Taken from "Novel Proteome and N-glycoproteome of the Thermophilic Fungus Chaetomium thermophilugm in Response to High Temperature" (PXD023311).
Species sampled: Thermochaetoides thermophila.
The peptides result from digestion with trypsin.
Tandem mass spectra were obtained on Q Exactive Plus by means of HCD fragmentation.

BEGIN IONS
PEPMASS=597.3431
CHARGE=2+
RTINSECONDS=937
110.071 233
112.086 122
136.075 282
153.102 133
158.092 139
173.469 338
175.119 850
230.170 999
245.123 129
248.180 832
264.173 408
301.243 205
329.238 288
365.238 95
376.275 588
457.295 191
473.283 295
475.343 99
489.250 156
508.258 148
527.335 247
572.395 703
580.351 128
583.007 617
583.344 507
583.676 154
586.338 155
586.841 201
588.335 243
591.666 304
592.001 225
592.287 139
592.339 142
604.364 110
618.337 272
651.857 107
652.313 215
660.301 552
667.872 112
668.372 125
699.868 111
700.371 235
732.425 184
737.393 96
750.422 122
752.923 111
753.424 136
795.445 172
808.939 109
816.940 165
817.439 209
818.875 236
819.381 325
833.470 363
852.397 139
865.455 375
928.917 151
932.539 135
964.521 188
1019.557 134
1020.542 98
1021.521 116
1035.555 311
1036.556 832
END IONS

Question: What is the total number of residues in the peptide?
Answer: Length: 8 residues.

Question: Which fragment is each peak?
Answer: 112.086 (immonium R-NH3), 158.092 (y(1)-NH3), 175.119 (y(1)), 230.170 (cleaved tag), 245.123 (y(2)-NH3), 301.243 (a(1)), 329.238 (b(1)), 457.295 (b(2)), 588.335 (precursor-H2O++), 604.364 (b(3)), 732.425 (b(4)), 737.393 (y(6)), 833.470 (b(5)), 865.455 (y(7)), 932.539 (b(6))

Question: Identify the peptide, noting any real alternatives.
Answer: [TMT6plex]-VQFQTVSR
Confidence in the match: 99%
Alternative assignments: none in contention

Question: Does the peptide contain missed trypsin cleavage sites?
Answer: Missed sites: 0.

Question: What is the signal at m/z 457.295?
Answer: Assignment for m/z 457.295: b(2), i.e. the first 2 residues (VQ), charge 1+.

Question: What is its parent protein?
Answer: Putative chromatin remodeling complex protein (CTHT_0024770, G0S5M2, Chaetomium thermophilum), residues 94 to 101.

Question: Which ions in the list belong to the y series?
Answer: y1, y6 and y7.